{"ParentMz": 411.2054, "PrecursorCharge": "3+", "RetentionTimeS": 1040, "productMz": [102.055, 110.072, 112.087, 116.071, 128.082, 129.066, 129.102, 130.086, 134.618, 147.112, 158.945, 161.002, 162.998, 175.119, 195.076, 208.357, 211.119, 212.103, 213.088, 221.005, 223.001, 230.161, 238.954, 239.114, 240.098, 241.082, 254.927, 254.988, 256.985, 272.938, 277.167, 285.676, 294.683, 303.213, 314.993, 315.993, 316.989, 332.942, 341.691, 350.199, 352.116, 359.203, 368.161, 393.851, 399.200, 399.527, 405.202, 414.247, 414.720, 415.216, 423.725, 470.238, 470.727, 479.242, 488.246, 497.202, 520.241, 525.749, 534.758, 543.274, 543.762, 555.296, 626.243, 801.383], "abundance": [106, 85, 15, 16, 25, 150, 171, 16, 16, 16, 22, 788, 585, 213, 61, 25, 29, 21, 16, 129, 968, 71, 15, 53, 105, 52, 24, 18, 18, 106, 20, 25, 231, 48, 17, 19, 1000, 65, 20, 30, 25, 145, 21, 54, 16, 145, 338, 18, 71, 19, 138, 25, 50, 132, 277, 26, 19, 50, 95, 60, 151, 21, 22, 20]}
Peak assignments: 175.119 (y1 +R), 303.213 (y2 +K), 230.161 (y3²⁺ +R), 294.683 (y4²⁺ +E), 359.203 (y5²⁺ +E), 423.725 (y6²⁺ +E), 488.246 (y7²⁺ +E), 285.676 (y4-H2O²⁺), 350.199 (y5-H2O²⁺), 414.720 (y6-H2O²⁺), 415.216 (y6-NH3²⁺), 479.242 (y7-H2O²⁺), 543.274 (y8-H2O²⁺), 543.762 (y8-NH3²⁺), 239.114 (b2-H2O), 240.098 (b2-NH3), 368.161 (b3-H2O), 497.202 (b4-H2O), 626.243 (b5-H2O), 520.241 (b8-H2O²⁺), 405.202 (p-H2O³⁺), 414.247 (internal-ERK), 102.055 (E immonium), 112.087 (R-NH3 immonium)
Ranking: {"QQEEEERKR": "99%"}
Formula: C48H82N18O20
Monoisotopic mass: 1230.5953 Da
Mass error: -0.7 ppm
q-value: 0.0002
From protein: Spectrin beta chain, non-erythrocytic 1 (SPTBN1, Q01082)
Taxon: Homo sapiens
Residues the ladder does not order: none

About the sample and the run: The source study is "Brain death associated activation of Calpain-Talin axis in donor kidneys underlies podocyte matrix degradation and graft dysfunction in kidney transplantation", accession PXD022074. The sample derives from Homo sapiens. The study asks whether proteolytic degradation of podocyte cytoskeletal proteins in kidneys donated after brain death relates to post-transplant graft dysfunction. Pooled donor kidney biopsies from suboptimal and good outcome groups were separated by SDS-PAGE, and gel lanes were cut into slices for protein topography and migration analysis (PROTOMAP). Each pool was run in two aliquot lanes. Recorded for this sample: run type: fraction series; material: kidney cortex biopsy, pooled; fraction: gel slice 05. Proteins were subjected to digestion with trypsin. Mass spectrometer: Q Exactive HF.